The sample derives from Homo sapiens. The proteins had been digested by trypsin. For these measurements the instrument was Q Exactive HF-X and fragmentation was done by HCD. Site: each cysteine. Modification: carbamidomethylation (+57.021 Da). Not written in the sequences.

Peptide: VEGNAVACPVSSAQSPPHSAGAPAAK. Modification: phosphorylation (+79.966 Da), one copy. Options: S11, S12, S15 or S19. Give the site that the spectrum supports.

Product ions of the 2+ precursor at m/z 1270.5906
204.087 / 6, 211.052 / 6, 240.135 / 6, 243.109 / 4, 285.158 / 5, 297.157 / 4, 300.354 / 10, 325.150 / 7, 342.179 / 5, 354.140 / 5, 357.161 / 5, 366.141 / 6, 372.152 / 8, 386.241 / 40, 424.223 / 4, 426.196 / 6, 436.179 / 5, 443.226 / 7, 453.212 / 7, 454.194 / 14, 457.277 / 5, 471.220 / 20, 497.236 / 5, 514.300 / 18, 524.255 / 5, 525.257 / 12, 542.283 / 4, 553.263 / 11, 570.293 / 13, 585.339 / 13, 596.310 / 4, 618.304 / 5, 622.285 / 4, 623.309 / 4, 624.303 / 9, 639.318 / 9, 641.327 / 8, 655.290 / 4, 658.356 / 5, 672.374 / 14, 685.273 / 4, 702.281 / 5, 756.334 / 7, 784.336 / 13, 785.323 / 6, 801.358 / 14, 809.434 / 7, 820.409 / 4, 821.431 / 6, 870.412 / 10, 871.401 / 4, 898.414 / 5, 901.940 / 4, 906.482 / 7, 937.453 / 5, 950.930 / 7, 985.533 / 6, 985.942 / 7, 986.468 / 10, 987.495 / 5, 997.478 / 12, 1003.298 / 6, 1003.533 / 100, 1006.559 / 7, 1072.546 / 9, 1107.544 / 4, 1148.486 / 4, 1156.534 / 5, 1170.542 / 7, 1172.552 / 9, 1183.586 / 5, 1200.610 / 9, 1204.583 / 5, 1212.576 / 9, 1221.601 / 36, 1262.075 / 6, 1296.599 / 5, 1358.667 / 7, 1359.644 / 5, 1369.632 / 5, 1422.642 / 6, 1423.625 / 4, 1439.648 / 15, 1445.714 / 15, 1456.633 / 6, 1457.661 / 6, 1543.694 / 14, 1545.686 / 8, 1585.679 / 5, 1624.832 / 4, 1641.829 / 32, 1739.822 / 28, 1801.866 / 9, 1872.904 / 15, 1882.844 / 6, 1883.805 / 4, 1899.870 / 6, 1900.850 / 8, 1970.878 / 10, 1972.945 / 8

Take y_12 at 1170.542 and y_14 at 1369.632: this evidence fits S15 and not S12. There is a fit between y_12 at 1170.542 and y_14 at 1369.632 and S15, and none between y_12 at 1170.542 and y_14 at 1369.632 and S11. When tested against y_8 at 672.374, y_9 at 809.434 and y_11 at 1003.533, the placement at S15 holds and the placement at S19 does not. The modification resides on S15; written in full, VEGNAVACPVSSAQS[+79.9663]PPHSAGAPAAK.

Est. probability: 99%
Fragment assignments: 240.135 internal APA, 243.109 internal GNA, 285.158 internal NAV, 297.157 internal AGAP, 342.179 internal GNAV, 357.161 internal CPV, 372.152 internal EGNA, 386.241 y_4, 443.226 a_5, 453.212 b_5-H2O, 454.194 b_5-NH3, 457.277 y_5, 471.220 b_5, 514.300 y_6, 553.263 b_6-NH3, 570.293 b_6, 585.339 y_7, 623.309 b_7-H2O, 624.303 b_7-NH3, 641.327 b_7, 672.374 y_8, 784.336 b_8-NH3, 801.358 b_8, 809.434 y_9, 821.431 y_18-H3PO4^2+, 870.412 y_18^2+, 898.414 b_9, 906.482 y_10, 985.533 y_11-H2O, 985.942 y_20^2+, 997.478 b_10, 1003.533 y_11, 1072.546 y_12-H3PO4, 1107.544 y_24-H3PO4^2+, 1156.534 y_24^2+, 1170.542 y_12, 1200.610 y_13-H3PO4, 1221.601 parent-H3PO4^2+, 1262.075 parent-NH3^2+, 1358.667 y_15-H3PO4, 1369.632 y_14, 1439.648 b_15-H3PO4, 1445.714 y_16-H3PO4, 1543.694 y_16, 1641.829 y_18-H3PO4, 1739.822 y_18, 1801.866 y_19-H3PO4, 1872.904 y_20-H3PO4, 1882.844 y_19-NH3, 1899.870 y_19, 1970.878 y_20